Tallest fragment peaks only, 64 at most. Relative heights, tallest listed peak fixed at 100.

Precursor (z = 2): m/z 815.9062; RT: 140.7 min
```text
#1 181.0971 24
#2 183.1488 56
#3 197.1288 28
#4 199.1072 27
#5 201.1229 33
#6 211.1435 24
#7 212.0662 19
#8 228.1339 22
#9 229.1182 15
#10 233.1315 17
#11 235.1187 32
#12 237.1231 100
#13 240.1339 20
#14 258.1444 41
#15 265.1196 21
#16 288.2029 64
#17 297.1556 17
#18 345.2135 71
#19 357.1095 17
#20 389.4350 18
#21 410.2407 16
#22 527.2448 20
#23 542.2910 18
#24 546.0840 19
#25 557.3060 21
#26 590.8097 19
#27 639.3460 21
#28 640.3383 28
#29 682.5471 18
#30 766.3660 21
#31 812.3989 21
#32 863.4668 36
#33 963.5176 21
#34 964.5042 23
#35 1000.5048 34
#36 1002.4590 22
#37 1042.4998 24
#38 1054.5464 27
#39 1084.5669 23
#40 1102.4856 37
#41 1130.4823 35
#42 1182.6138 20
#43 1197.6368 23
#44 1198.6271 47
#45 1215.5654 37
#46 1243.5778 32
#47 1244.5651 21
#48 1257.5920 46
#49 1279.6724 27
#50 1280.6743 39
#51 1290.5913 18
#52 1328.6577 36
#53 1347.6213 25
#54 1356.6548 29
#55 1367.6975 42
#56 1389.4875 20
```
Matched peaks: 237.1231 (a(2)) | 258.1444 (y(2)-NH3) | 1280.6743 (y(11) M+1) | 1102.4856 (a(10)) | 1215.5654 (a(11)) | 1328.6577 (a(12)) | 1130.4823 (b(10)) | 1243.5778 (b(11)) | 1356.6548 (b(12)) | 640.3383 (y(11)++) | 1279.6724 (y(11)) | 1054.5464 (y(9)) | 265.1196 (b(2)) | 1182.6138 (y(10))
Top candidate: TYSPQEISAMILQK and a sodium ion in place of a proton (+21.982 Da), position not fixed by the fragments
Confidence: 90%
Species: Chlorobaculum tepidum | Observed mass: 1629.798 Da

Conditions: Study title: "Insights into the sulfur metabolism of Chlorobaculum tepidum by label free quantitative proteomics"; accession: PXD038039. This sample is of Chlorobaculum tepidum TLS origin. The sample: material: whole cell lysate; time: 20 hours post incubation. The protease here was trypsin. Fragment ions were generated by HCD.